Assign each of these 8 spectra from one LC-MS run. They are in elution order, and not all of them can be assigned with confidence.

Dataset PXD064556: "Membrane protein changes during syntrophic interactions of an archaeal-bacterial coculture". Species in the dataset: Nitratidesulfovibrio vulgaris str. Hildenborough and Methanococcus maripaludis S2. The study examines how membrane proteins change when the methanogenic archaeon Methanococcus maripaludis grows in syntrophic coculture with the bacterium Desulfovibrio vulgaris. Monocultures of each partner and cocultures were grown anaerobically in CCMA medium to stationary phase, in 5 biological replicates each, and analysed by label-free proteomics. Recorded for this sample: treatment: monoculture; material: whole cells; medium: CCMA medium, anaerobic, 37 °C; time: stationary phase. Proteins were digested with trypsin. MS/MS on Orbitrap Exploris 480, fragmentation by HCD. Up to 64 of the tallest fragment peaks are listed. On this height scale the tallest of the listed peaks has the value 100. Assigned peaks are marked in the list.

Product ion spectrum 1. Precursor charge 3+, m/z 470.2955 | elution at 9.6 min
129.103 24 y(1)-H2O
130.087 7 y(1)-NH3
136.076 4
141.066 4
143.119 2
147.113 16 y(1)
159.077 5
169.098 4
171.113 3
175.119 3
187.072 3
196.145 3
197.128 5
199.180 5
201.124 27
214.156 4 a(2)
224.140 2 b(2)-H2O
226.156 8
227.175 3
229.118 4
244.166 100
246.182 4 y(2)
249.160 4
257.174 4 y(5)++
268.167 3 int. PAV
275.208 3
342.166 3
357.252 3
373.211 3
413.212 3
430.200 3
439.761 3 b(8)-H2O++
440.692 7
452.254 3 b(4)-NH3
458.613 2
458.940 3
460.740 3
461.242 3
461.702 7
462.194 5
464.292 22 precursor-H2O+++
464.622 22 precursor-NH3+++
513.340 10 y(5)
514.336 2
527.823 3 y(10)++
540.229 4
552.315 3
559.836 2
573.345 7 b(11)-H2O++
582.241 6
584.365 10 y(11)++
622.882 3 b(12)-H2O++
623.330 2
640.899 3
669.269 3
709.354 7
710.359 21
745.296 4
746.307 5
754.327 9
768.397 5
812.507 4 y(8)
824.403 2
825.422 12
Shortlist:
#1 QLLNKGNKPAVVK, firm
Modifications: none | Precursor error: +6.0 ppm | Backbone bonds with an ion: 6 of 12 | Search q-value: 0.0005 | Organism: Methanococcus maripaludis

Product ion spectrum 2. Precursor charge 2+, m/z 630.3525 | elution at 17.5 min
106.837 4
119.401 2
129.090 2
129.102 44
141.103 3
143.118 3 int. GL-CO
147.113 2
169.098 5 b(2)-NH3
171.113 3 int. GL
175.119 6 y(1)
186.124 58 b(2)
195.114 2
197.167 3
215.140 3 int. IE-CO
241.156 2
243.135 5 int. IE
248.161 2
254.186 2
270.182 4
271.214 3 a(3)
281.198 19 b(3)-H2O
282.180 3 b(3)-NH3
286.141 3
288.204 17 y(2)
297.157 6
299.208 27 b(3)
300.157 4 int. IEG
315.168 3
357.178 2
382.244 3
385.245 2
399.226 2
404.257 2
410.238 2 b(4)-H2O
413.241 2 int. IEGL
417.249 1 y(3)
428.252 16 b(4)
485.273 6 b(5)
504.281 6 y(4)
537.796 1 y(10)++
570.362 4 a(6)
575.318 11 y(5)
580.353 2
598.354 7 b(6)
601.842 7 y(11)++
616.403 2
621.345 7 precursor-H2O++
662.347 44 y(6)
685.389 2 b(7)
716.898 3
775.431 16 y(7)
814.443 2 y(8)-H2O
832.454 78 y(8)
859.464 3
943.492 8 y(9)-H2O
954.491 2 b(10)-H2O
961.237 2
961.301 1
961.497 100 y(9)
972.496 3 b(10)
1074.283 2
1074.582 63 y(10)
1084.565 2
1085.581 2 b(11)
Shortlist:
#1 GKIEGLSASEIR, firm
Modifications: none | Precursor error: +1.8 ppm | Backbone bonds with an ion: 11 of 11 | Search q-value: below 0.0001 | Organism: Methanococcus maripaludis

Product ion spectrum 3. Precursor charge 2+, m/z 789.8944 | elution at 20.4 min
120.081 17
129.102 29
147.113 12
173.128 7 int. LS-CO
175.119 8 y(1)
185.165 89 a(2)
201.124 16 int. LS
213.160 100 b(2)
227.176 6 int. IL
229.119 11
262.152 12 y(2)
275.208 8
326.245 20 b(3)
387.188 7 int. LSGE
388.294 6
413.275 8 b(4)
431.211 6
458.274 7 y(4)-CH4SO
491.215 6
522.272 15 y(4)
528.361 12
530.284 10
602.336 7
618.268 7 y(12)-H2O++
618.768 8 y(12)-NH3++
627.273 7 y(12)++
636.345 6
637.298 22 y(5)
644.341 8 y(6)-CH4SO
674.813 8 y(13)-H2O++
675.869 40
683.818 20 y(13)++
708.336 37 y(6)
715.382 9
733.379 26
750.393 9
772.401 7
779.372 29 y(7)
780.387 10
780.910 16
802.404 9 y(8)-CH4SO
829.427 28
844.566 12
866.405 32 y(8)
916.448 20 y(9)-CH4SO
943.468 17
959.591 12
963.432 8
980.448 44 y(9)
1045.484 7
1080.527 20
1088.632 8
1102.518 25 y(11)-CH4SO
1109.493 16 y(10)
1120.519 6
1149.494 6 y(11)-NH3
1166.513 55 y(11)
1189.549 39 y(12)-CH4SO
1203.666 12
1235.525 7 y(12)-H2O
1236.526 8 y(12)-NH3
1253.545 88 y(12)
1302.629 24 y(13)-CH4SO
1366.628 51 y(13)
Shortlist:
#1 VILSGENSAADM(+15.99)ISR, firm
Modifications: oxidation on M12 | Precursor error: +1.5 ppm | Backbone bonds with an ion: 12 of 14 | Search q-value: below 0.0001 | Organism: Methanococcus maripaludis

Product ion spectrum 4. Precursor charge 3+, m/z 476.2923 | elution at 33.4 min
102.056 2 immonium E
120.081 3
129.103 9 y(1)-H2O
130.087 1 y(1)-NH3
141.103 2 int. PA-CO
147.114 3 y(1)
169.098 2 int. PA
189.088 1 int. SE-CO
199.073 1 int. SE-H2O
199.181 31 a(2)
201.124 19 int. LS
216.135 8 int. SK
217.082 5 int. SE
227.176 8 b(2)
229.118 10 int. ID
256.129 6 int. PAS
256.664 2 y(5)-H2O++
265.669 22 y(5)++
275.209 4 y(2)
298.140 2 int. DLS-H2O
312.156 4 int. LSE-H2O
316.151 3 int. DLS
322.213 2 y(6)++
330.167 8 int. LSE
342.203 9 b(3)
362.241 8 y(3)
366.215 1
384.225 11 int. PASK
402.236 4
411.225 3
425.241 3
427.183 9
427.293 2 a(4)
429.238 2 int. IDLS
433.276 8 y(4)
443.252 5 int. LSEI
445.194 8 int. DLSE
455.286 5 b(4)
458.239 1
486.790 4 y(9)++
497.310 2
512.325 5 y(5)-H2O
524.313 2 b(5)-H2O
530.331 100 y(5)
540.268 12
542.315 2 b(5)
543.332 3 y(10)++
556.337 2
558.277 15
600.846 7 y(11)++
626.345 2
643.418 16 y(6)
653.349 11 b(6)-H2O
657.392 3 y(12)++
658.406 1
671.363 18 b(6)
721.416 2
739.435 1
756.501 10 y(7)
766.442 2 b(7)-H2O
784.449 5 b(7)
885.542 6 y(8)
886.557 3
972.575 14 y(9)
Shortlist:
#1 LIDLSEIIPASKK, firm
Modifications: none | Precursor error: +7.6 ppm | Backbone bonds with an ion: 12 of 12 | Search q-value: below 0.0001 | Organism: Methanococcus maripaludis

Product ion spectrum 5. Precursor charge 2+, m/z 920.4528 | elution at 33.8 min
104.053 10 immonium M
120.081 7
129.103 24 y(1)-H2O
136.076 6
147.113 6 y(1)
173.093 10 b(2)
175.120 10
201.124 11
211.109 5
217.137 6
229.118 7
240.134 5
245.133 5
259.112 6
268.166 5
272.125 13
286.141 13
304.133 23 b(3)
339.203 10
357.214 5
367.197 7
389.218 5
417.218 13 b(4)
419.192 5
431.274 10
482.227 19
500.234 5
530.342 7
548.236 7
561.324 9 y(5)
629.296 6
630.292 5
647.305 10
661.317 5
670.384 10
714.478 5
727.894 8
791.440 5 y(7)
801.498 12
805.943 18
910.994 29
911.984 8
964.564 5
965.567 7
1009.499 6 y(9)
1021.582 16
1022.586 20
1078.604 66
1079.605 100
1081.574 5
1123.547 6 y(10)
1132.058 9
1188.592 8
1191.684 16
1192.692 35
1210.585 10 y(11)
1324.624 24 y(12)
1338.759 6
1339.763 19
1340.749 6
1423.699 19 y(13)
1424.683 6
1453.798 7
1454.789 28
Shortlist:
#1 TAMIVNSNSMMVSDLVK, firm
Modifications: none | Precursor error: -1.6 ppm | Backbone bonds with an ion: 10 of 16 | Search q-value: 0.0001 | Organism: Methanococcus maripaludis
Probably co-isolated: EVGVDFIGGYSALVQKR, charge 2, m/z 919.50; its peaks: y(1) 175.120, b(2) 229.118, b(3) 286.141, y(3) 431.274, b(5) 500.234, y(4) 530.342, b(6) 647.305, y(7) 801.498, y(8) 964.564, y(9) 1021.582, y(10) 1078.604, y(11) 1191.684, y(12) 1338.759

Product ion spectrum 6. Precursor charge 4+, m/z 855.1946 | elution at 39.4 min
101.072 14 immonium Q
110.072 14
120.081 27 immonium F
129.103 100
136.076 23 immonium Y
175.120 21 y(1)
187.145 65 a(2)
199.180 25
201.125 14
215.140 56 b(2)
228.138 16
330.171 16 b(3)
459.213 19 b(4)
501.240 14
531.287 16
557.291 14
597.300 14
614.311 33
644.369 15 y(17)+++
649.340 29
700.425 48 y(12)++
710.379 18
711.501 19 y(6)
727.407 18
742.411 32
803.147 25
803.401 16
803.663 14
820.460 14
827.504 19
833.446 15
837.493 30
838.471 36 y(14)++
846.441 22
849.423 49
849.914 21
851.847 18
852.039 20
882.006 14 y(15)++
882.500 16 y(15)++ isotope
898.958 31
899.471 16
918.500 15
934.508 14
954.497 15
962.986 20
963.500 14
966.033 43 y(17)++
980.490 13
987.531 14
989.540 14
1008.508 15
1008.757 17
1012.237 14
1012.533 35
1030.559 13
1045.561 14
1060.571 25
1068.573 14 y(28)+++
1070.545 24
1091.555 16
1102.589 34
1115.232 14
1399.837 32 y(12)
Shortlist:
#1 TLDEIQNDVTKETPASFEPTIDYVVVKIPR, good
Modifications: none | Precursor error: -6.5 ppm | Backbone bonds with an ion: 9 of 29 | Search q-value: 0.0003 | Organism: Methanococcus maripaludis

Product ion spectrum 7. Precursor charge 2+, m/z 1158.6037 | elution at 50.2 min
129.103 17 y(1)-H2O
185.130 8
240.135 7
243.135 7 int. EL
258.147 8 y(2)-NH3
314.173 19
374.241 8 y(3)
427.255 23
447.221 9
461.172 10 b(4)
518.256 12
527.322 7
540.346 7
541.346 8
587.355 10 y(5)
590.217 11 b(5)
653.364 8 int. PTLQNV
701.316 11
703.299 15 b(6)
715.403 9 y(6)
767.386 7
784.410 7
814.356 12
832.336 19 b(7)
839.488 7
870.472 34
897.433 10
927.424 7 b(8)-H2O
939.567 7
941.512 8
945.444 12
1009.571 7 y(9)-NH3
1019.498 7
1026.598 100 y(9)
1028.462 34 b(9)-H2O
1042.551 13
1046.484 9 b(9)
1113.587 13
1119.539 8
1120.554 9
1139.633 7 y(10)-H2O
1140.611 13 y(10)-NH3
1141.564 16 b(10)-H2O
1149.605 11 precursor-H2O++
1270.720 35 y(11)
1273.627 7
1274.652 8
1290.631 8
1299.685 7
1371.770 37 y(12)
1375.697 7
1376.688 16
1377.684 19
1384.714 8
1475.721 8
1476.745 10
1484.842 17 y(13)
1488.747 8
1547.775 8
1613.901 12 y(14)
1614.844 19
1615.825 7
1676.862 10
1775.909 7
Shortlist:
#1 MDVDELELTIMPTLQNVVQK, tentative
#2 MDVDELELTIMPTIQNVVQK, tentative
The I/L forms fit the peaks equally well.

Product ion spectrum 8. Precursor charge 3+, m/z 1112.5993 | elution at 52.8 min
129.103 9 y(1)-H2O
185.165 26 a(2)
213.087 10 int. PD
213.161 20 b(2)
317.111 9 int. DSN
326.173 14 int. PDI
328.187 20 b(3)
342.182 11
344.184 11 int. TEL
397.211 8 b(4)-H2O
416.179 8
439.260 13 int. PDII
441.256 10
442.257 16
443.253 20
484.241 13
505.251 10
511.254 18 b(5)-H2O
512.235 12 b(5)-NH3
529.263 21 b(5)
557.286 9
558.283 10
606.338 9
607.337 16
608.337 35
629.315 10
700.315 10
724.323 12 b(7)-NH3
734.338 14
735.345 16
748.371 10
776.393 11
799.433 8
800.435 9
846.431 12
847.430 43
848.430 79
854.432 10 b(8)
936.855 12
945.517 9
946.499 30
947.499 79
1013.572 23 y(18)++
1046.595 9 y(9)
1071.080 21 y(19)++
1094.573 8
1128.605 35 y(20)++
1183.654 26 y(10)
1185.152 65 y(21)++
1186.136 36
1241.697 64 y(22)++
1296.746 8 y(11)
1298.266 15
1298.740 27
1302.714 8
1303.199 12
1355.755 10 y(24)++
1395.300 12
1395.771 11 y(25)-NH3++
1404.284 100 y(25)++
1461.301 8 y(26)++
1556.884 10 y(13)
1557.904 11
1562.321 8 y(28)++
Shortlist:
#1 VLDSNPDIIIDDGADLIFLIHTERTELIGK, good
Modifications: none | Precursor error: +3.0 ppm | Backbone bonds with an ion: 14 of 29 | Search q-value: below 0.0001 | Organism: Methanococcus maripaludis